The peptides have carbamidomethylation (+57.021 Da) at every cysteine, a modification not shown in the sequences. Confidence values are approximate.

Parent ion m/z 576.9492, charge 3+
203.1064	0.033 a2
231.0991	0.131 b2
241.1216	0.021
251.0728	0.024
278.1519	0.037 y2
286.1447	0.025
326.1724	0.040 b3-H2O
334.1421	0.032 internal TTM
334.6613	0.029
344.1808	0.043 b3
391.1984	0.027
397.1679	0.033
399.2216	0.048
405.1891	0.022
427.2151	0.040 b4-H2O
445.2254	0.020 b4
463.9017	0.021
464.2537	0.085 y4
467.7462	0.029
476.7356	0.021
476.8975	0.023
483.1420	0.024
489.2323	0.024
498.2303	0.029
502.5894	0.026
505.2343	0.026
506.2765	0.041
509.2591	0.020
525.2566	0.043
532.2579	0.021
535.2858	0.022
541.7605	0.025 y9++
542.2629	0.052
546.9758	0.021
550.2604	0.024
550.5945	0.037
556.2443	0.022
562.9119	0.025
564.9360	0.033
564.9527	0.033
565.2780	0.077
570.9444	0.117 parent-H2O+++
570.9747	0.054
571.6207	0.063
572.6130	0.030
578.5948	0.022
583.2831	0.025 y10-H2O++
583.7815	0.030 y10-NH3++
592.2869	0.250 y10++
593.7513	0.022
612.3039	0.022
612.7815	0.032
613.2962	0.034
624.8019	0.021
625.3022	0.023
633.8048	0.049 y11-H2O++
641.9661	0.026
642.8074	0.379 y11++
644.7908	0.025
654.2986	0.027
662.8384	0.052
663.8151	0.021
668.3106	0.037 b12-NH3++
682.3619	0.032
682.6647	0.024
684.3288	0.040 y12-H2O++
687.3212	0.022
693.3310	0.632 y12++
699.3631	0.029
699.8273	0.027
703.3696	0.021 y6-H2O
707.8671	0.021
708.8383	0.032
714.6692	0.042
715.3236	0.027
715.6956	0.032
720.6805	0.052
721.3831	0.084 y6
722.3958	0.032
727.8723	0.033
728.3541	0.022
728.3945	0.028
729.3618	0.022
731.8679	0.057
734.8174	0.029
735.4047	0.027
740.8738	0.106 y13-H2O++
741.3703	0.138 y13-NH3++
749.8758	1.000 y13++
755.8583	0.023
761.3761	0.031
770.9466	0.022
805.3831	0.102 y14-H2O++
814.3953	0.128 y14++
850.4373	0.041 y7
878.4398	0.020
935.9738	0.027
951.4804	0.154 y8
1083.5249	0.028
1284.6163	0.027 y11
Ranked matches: {"TELTTTMTEKESVMK": "99%"}
PTMs: none
Molecular formula: C71H125N17O28S2
Precursor error: -3.7 ppm
Explained intensity: 64%
Bonds covered: 11 of 14

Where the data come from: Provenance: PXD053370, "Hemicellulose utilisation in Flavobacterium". In terms of species, the sample is from Flavobacterium sp. F52. Recorded for this sample: strain: DSM2064 (UW101); material: whole cells; medium: minimal A medium with glucose. Peptides were generated by digestion with trypsin. Spectra from Orbitrap Fusion.